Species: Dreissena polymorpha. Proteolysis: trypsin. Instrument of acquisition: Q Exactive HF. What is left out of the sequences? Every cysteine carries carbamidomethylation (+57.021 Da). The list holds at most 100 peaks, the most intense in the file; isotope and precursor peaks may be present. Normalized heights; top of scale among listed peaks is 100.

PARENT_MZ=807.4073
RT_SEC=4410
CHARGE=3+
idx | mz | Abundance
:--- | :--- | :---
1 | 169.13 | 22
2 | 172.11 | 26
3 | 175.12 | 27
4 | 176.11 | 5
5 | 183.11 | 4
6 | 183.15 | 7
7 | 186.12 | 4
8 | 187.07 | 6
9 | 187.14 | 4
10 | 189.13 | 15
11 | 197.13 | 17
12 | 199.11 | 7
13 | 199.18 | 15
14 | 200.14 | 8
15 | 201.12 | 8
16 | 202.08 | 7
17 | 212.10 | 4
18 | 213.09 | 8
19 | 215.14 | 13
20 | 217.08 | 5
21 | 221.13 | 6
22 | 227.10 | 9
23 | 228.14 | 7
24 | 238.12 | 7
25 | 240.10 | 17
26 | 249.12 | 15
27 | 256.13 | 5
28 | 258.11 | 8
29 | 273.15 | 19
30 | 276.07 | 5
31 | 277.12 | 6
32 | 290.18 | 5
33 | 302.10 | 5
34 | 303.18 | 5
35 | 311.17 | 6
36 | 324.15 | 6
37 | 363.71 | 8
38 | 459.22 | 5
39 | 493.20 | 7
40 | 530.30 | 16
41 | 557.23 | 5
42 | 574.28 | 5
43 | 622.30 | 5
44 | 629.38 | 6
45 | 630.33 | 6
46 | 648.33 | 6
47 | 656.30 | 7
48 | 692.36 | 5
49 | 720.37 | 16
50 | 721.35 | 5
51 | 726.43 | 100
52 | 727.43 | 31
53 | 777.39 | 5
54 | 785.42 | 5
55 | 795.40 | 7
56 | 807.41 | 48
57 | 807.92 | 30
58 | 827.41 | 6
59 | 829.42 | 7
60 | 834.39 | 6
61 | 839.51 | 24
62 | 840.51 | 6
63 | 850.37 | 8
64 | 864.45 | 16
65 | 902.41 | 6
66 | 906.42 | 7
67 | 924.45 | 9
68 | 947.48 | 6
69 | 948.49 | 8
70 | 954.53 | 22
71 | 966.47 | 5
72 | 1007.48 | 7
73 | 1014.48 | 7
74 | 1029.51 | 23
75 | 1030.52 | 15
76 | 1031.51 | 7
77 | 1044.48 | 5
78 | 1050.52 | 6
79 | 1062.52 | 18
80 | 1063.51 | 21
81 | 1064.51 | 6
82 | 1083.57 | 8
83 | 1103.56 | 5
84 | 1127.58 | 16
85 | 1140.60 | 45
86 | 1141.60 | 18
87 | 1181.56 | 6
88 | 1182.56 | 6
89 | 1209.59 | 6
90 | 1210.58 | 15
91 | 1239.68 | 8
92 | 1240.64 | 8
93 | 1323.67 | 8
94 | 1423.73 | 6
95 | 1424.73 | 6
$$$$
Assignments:
175.12 y1
215.14 a2
302.10 internal-GED
303.18 y2
363.71 y6++
530.30 y4
629.38 y5
630.33 b5-H2O
648.33 b5
726.43 y6
727.43 y6 M+1
777.39 b6-H2O
795.40 b6
839.51 y7
840.51 y7 M+1
906.42 b7-H2O
924.45 b7
954.53 y8
1050.52 b18-H2O++
1083.57 y9
1140.60 y10
1141.60 y10 M+1
1181.56 b9
1182.56 b9 M+1
1239.68 y11
Putative peptide: ELKNYFEEQVGEDLPVNIQR 99%
Modifications: none; Molecular formula: C107H166N28O36; Theoretical neutral mass: 2419.2020 Da; Precursor mass error: -0.8 ppm; Bonds covered: 13 of 19; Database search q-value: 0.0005; Precursor neutral mass: 2419.200 Da; Order not fixed by the main ion series: E1-Y5, E8-Q9, N17-I18